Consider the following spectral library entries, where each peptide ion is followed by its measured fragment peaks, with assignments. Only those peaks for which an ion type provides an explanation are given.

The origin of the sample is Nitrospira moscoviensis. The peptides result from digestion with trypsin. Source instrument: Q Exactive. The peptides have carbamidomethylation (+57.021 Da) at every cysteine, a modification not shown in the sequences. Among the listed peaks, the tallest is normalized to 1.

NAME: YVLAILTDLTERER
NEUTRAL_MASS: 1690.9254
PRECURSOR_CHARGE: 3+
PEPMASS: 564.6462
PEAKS
136.075 / 1.00 (immonium Y)
235.143 / 0.73 (a2)
715.399 / 0.47 (y12 2+)
187.143 / 0.34 (int LT-CO)
175.117 / 0.31 (y1)
402.222 / 0.30 (y6 2+)
659.361 / 0.26 (y11 2+ isotope)
263.138 / 0.26 (b2)
623.346 / 0.17 (y10 2+)
658.858 / 0.17 (y11 2+)
566.802 / 0.15 (y9 2+)
185.128 / 0.13 (int LA)
157.133 / 0.12 (int LA-CO)
298.210 / 0.10 (int LAI)
215.138 / 0.10 (int LT)
764.933 / 0.09 (y13 2+)
//
Assignment confidence: 99%